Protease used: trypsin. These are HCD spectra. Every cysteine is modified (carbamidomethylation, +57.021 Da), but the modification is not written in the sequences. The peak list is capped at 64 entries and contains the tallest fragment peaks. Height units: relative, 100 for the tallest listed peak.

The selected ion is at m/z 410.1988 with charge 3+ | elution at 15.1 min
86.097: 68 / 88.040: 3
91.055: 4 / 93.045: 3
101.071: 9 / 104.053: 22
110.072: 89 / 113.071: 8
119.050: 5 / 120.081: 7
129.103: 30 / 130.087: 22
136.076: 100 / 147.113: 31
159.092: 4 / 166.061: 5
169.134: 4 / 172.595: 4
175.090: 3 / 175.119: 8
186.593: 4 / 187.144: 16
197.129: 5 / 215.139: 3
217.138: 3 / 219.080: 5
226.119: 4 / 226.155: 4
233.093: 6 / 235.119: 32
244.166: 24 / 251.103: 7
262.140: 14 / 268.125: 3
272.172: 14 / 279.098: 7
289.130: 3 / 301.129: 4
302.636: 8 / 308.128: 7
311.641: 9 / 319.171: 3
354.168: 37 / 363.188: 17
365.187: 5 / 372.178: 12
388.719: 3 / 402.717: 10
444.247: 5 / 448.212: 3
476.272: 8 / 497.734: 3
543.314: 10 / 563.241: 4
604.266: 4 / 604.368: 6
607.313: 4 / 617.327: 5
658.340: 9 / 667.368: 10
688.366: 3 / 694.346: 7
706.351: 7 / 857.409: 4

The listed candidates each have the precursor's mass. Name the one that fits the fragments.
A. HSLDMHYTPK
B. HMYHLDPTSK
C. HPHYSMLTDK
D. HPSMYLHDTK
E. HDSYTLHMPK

Answer C: HPHYSMLTDK. Compare the matched b and y ions: 2 for A, 1 for B, 13 for C, 4 for D and 2 for E.

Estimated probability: 0.99
Explained peaks:
- imm Y, 136.08
- imm H, 110.07
- imm L/I, 86.10
- b3-H2O, 354.17
- b2, 235.12
- y1, 147.11
- y1-H2O, 129.10
- y1-NH3, 130.09
- imm M, 104.05
- y3, 363.19
- internal LT-CO, 187.14
- y2, 262.14
- b3, 372.18
- b5++, 311.64
- y4, 476.27
- b5-H2O++, 302.64
- internal YS, 251.10
- y6, 694.35
- internal YS-H2O, 233.09
- internal LT-H2O, 197.13
- internal SM, 219.08
- y5, 607.31
- b5-H2O, 604.27
- internal HY, 301.13
- y7, 857.41
- b3++, 186.59
- b4++, 268.13
- imm D, 88.04
- internal LT, 215.14
- y8++, 497.73